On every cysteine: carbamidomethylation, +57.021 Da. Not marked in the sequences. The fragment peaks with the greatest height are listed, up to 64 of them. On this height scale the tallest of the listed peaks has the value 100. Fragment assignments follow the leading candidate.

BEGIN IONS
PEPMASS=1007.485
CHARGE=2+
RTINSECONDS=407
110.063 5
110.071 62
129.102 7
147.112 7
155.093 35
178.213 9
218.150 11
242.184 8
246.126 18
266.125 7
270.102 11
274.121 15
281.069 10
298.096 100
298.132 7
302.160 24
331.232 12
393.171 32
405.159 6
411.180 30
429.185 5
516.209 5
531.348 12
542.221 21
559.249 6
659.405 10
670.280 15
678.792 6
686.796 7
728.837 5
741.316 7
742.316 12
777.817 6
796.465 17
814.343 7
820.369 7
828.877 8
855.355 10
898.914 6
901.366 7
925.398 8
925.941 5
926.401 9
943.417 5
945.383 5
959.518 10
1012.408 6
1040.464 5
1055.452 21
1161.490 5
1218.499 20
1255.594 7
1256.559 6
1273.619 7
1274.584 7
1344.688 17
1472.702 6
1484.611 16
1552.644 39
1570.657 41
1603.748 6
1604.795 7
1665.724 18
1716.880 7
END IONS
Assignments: 147.112 is y1+ | 218.150 is y2+ | 331.232 is y3+ | 531.348 is y5+ | 659.405 is y6+ | 796.465 is y7+ | 959.518 is y8+ | 1344.688 is y12+ | 1716.880 is y15+ | 298.096 is b2+ | 411.180 is b3+ | 542.221 is b4+ | 670.280 is b5+ | 741.316 is b6+ | 855.355 is b7+ | 926.401 is b8+ | 1055.452 is b9+ | 1218.499 is b10+ | 742.316 is b12++ | 1570.657 is b13+ | 898.914 is b15++ | 129.102 is y1-H2O+ | 393.171 is b3-H2O+ | 1552.644 is b13-H2O+ | 1665.724 is b14-H2O+ | 270.102 is a2+ | 246.126 is internal-CI-CO | 266.125 is internal-HQ | 274.121 is internal-CI | 405.159 is internal-CIM | 429.185 is internal-YHQ | 110.071 is H immonium
Interpretation: HCIMQANAEYHQSILAK (0.99)
Modified residues: only the fixed ones; Formula: C86H136N26O26S2; Calculated monoisotopic mass: 2012.9561 Da; Backbone bonds with an ion: 15 of 16; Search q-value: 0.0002; Precursor neutral mass: 2012.955 Da; Stretches of unproven order: H1-C2

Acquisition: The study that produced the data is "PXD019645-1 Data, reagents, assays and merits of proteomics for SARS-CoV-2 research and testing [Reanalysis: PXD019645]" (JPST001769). Protease: trypsin. Mass spectrometer: Orbitrap Fusion Lumos.